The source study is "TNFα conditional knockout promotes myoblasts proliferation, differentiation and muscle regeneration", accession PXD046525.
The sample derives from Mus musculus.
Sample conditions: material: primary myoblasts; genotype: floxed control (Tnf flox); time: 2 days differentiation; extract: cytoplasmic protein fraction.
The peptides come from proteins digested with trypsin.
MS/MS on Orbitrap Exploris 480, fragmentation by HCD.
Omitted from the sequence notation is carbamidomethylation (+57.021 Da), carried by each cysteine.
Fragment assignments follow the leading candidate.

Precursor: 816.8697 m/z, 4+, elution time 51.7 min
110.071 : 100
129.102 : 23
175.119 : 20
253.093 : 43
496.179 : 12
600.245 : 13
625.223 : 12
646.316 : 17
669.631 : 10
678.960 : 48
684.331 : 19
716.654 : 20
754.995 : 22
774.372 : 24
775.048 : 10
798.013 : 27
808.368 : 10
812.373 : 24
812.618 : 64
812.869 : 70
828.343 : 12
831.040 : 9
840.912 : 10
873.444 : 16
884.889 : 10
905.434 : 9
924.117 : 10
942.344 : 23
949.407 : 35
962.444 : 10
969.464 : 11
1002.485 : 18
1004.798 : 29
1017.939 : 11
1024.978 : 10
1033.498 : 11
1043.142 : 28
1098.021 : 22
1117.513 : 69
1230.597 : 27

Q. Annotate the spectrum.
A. 175.119 (y(1) +R), 646.316 (y(5)), 774.372 (y(6) +Q), 873.444 (y(7) +V), 1002.485 (y(8) +E), 1117.513 (y(9) +D), 1230.597 (y(10) +I), 684.331 (y(11) 2+ +H), 840.912 (y(14) 2+ +AIE), 905.434 (y(15) 2+ +E), 969.464 (y(16) 2+ +Q), 1033.498 (y(17) 2+ +Q), 1098.021 (y(18) 2+ +E), 775.048 (y(19) 3+ +K), 1004.798 (y(26) 3+), 1043.142 (y(27) 3+ +D), 253.093 (b(2) +HD), 496.179 (b(5) +GAD), 625.223 (b(6) +E), 942.344 (b(9) +TSE), 600.245 (b(11) 2+ +KE), 828.343 (b(15) 2+), 884.889 (b(16) 2+ +I), 949.407 (b(17) 2+ +E), 1017.939 (b(18) 2+ +H), 678.960 (b(18) 3+), 716.654 (b(19) 3+ +I), 754.995 (b(20) 3+ +D), 798.013 (b(21) 3+ +E), 831.040 (b(22) 3+ +V), 1024.978 (y(17)-NH3 2+), 812.373 (precursor-H2O 4+), 812.618 (precursor-NH3 4+), 110.071 (imm H), 812.869 (precursor-NH3 4+ M+1)

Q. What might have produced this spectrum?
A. HDGADETSEKEQQEAIEHIDEVQNEIDR - secure, 99%

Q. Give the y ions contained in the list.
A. y1, y5, y6, y7, y8, y9, y10, y11, y14, y15, y16, y17, y18, y19, y26 and y27.

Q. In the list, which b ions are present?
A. b2, b5, b6, b9, b11, b15, b16, b17, b18, b19, b20, b21 and b22.

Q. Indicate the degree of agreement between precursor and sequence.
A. Since the calculated m/z is 816.8685, the error works out to +1.4 ppm.

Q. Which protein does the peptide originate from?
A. Isoform 2 of Protein SET (Set, Q9EQU5-2), residues 17 to 44.